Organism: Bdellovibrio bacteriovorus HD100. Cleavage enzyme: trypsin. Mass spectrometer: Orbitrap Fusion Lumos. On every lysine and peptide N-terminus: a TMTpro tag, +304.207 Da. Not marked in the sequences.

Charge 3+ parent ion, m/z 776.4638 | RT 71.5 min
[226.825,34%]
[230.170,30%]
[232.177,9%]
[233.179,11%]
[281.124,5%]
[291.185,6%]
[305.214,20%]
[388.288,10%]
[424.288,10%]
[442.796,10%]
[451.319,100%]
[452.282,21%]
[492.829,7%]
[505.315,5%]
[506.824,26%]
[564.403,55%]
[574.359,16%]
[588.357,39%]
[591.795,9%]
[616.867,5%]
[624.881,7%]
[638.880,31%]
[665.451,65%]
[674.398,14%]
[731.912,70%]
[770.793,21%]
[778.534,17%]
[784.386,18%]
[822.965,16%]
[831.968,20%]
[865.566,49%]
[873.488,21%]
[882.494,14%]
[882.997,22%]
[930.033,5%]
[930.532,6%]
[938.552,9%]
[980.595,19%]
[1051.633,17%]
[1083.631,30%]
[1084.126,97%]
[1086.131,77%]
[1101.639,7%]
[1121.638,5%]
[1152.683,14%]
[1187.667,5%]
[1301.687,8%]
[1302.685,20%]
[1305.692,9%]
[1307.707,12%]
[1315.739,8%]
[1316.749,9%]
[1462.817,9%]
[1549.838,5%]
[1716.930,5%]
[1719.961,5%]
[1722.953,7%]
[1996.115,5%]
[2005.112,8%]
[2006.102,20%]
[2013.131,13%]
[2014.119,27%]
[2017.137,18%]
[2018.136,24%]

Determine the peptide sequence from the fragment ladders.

For precursor m/z 776.4638 and charge 3+: neutral mass 2326.370 Da.

From the C-terminus, the y series, with water plus one proton (19.018) as its origin:
y1 451.319: +432.301 = K(+304.21)
y2 564.403: +113.084 = L/I
y3 665.451: +101.048 = T
y4 778.534: +113.083 = L/I
y5 865.566: +87.032 = S
y6 980.595: +115.029 = D
y7 1051.633: +71.038 = A
y8 1152.683: +101.050 = T
y9 1315.739: +163.056 = Y
The whole peptide (MH+) lies 1011.64 above the last y ion, matching unidentified residues

From the N-terminus, the b series, with one proton (1.007) as its origin:
b1 452.282: +451.275 = F with the terminal +304.21
b? 1462.817: +1010.535 = unidentified residues
b? 1549.838: +87.021 = S

Across the two ladders, b 452.282 to the complement of y 1315.739: 560.36 = a gap (could be K(+304.21) + Q, in either order)

From these steps alone: F[560.36 Da]YTADSLTLK. Mass does not tell L from I, so L stands for either.

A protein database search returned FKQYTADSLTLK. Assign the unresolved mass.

K[TMTpro]Q weighs 560.361, for the gap of 560.36.
Its calculated mass is 2326.372 Da, and the precursor gives 2326.370.

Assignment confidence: very high
Peaks accounted for: 451.32 y1; 564.40 y2; 665.45 y3; 778.53 y4; 865.57 y5; 980.60 y6; 1051.63 y7; 1152.68 y8; 1315.74 y9; 938.55 y11^2; 452.28 b1; 442.80 b2^2; 506.82 b3^2; 588.36 b4^2; 638.88 b5^2; 674.40 b6^2; 1462.82 b7; 731.91 b7^2; 1549.84 b8; 831.97 b9^2; 882.49 b10^2; 822.97 b9-18^2; 873.49 b10-18^2; 930.03 b11-18^2; 424.29 a1; 770.79 precursor-17^3; 305.21 tag ion; 883.00 b10^2 isotope; 930.53 b11-18^2 isotope; 1316.75 y9 isotope